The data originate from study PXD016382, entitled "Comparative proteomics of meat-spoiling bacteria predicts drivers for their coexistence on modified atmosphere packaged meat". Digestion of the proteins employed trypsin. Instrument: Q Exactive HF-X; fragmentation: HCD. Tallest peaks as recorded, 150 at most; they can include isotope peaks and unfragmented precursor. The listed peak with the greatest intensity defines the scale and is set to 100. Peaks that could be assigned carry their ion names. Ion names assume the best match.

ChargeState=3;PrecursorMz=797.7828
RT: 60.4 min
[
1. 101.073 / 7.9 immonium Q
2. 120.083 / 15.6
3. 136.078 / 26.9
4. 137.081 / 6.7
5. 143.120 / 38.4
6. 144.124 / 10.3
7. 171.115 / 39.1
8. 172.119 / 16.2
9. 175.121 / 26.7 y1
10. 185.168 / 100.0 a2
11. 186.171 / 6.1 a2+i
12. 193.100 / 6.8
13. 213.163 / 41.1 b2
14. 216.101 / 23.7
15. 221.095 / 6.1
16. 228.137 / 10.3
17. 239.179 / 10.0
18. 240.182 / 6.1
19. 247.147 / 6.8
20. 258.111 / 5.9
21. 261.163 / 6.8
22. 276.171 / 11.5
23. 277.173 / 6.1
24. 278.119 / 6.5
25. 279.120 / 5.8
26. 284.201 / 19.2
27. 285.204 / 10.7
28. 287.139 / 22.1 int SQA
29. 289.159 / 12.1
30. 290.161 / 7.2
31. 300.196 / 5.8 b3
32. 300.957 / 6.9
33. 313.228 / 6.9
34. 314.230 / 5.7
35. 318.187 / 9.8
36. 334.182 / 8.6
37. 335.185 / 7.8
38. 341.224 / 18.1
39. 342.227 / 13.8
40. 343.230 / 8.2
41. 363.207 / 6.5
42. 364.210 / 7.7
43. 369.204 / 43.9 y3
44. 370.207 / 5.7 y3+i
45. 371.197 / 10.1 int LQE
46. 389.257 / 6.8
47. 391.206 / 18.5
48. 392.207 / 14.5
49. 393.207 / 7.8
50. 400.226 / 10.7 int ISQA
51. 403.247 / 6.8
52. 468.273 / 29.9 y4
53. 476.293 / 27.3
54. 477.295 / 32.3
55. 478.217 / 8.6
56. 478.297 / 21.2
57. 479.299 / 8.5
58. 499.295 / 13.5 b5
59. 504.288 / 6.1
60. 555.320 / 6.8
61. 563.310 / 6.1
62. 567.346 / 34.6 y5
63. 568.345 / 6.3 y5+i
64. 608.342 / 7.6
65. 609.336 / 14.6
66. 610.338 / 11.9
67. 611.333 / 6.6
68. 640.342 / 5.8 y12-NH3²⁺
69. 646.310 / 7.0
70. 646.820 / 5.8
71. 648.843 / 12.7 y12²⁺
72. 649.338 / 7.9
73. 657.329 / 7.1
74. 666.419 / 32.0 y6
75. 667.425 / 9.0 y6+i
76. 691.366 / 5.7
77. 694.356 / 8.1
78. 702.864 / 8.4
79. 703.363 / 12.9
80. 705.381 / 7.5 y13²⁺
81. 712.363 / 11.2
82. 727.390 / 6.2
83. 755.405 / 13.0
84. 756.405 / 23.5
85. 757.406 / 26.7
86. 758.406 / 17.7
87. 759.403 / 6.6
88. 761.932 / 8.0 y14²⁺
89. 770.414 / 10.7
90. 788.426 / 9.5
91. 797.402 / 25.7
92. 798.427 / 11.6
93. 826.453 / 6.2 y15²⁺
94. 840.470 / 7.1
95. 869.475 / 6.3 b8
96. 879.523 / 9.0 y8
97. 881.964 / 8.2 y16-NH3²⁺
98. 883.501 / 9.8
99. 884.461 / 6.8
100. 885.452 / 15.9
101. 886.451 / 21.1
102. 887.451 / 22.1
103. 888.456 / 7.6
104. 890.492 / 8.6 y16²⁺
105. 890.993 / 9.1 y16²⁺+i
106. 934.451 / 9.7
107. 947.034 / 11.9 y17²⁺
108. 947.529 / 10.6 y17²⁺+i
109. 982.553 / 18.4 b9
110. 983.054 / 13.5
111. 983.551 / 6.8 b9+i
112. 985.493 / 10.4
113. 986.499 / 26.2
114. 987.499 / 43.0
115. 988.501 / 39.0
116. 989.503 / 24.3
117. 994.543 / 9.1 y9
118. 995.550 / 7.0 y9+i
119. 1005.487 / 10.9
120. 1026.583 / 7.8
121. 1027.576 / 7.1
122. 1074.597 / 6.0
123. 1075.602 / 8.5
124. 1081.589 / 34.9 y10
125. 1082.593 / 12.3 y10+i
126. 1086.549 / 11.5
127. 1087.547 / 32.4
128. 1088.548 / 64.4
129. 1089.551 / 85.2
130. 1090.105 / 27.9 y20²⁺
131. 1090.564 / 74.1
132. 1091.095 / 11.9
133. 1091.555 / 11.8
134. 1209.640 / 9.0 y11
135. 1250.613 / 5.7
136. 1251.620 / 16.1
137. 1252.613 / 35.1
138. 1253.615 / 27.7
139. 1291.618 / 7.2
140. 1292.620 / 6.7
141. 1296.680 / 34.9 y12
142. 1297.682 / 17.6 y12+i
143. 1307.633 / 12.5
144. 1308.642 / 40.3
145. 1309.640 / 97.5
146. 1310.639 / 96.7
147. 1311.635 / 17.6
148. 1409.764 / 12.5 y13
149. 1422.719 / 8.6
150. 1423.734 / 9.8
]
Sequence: VISQALQELISQSDNVVVVGHR
Certainty: 99%
PTMs: none; Calculated mass: 2390.2918 Da; Share of listed intensity explained: 28%; Bonds covered: 17 of 21; Protein: Cyclic-di-AMP phosphodiesterase (cdnD, A0A1D2KFL5); Organism: Brochothrix thermosphacta; Neutral mass: 2390.327 Da